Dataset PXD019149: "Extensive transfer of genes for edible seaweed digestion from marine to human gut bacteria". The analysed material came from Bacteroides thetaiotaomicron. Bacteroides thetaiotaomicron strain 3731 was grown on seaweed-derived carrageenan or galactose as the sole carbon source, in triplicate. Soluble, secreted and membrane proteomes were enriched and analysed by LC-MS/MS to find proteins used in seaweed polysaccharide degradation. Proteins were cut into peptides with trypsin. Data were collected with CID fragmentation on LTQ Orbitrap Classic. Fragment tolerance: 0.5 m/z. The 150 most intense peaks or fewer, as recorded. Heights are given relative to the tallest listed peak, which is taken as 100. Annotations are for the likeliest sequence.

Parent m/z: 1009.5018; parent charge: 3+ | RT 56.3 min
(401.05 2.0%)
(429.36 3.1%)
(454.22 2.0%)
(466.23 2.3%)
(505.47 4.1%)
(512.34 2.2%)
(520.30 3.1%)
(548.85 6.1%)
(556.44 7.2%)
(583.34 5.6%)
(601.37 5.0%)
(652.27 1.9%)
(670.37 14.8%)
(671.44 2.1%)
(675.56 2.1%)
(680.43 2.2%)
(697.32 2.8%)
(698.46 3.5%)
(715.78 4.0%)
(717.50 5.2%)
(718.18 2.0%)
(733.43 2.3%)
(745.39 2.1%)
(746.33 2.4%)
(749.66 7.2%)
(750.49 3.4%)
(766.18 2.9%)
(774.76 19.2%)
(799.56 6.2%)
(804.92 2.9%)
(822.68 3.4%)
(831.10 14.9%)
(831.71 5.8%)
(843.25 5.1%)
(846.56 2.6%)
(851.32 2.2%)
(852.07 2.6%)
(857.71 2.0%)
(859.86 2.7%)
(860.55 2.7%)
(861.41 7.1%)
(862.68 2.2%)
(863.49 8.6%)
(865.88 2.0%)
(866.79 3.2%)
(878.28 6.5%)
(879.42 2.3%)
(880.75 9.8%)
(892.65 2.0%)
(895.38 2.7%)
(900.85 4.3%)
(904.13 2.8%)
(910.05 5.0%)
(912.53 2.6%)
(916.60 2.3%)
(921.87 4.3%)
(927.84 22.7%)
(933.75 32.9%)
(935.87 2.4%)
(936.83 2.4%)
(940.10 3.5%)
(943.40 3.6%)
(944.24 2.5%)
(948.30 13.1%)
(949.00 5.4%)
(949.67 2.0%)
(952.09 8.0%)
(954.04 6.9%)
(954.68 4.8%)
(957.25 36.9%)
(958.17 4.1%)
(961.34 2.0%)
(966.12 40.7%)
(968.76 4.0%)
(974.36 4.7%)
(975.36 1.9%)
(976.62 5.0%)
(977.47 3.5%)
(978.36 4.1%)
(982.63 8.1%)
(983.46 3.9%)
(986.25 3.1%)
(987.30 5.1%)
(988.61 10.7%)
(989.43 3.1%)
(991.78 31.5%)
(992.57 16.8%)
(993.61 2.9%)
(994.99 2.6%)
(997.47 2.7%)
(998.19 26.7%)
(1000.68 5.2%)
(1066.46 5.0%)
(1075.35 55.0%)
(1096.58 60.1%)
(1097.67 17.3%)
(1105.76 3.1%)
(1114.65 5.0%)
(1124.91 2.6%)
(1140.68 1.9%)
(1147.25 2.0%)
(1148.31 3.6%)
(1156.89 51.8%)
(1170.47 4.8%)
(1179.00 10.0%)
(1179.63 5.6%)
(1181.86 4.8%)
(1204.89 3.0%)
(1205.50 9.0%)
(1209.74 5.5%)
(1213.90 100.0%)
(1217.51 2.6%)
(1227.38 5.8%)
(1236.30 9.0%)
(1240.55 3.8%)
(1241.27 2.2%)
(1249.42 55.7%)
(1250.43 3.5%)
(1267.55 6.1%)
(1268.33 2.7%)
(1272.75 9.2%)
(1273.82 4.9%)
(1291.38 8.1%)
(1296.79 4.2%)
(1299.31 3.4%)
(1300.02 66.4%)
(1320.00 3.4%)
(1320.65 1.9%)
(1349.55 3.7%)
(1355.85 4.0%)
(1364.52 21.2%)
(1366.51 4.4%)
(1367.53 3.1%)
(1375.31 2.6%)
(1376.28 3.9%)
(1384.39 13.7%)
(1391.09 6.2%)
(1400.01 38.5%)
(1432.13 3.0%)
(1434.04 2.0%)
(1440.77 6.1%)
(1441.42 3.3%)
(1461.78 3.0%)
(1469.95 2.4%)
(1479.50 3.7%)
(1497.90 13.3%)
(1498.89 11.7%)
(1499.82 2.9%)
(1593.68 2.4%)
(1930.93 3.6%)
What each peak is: 556.44: y5 | 670.37: y6 | 799.56: y7 | 912.53: y8 | 1096.58: y10 | 1209.74: y11 | 1296.79: y12 | 774.76: y14²⁺ | 831.10: y15²⁺ | 880.75: y16²⁺ | 954.04: y17²⁺ | 1075.35: y19²⁺ | 1156.89: y20²⁺ | 1213.90: y21²⁺ | 1249.42: y22²⁺ | 1300.02: y23²⁺ | 1364.52: y24²⁺ | 1400.01: y25²⁺ | 933.75: y25³⁺ | 601.37: b6 | 878.28: b8 | 1267.55: b11 | 1366.51: b12 | 1593.68: b14 | 1930.93: b17 | 966.12: b17²⁺ | 1179.00: b21²⁺ | 1236.30: b22²⁺ | 1384.39: b25²⁺ | 697.32: b7-H2O | 957.25: b17-H2O²⁺ | 927.84: y25-H2O³⁺ or y25-NH3³⁺ | 671.44: y6+i | 879.42: b8+i | 1097.67: y10+i | 1367.53: b12+i
Interpretation: VEAETANYNQM(ox)VINHSISPLENPAQIK
Assignment confidence: 0.99
Other candidates: none in contention
Molecular formula: C130H208N36O45S | Calculated monoisotopic mass: 3025.4815 Da | Precursor error: +0.7 ppm | Intensity explained: 59% | Bonds covered: 20 of 26 | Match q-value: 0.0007 | Source protein: Large ribosomal subunit protein uL29 (rpmC, Q8A484) | Protein positions: 18-44 | Species: Bacteroides thetaiotaomicron | Measured neutral mass: 3025.484 Da | Residues whose order the peaks leave open: V1-E2, N9-Q10, S18-P19, P23-Q25, I26-K27